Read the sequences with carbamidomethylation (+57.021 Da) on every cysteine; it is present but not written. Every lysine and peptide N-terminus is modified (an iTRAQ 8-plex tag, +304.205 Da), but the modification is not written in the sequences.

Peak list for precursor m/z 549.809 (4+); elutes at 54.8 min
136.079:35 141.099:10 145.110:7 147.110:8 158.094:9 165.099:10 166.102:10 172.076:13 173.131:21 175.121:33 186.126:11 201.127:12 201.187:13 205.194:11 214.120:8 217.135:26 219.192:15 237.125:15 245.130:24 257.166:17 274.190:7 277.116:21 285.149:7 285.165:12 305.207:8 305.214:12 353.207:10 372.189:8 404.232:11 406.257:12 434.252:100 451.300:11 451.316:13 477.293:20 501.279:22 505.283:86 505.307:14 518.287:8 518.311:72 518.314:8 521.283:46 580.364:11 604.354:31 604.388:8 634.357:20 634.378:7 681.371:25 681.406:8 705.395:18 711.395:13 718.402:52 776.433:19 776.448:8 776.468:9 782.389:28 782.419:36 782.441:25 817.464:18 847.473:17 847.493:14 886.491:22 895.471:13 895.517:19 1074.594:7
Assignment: EAVNVSLGNLLTYPFVR - 99%
PTMs: only the fixed ones | Chemical formula: C94[13C]7H162N25[15N]O28 | Theoretical neutral mass: 2195.2257 Da | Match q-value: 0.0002 | Observed mass: 2195.207 Da
Fragment ions: 136.079 is immonium Y | 158.094 is y_1-NH3+ | 175.121 is y_1+ | 214.120 is int. VN | 217.135 is int. PF-CO | 245.130 is int. PF | 274.190 is y_2+ | 305.214 is tag ion | 372.189 is int. SLGN | 404.232 is y_3-NH3+ | 406.257 is a_1+ | 434.252 is b_1+ | 477.293 is a_2+ | 501.279 is y_4-NH3+ | 505.283 is b_2+ | 518.311 is y_4+ | 604.354 is b_3+ | 681.371 is y_5+ | 718.402 is b_4+ | 782.419 is y_6+ | 817.464 is b_5+ | 886.491 is b_6-H2O+ | 895.517 is y_7+ | 1074.594 is b_8+

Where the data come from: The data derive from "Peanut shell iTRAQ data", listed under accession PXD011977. Sample organism: Arachis hypogaea. Experimental condition: run type: fraction series; material: shell; extract: high-pH reversed-phase peptide fraction; itraq channels: mixed treatment conditions. The protease here was trypsin. Run on TripleTOF 5600.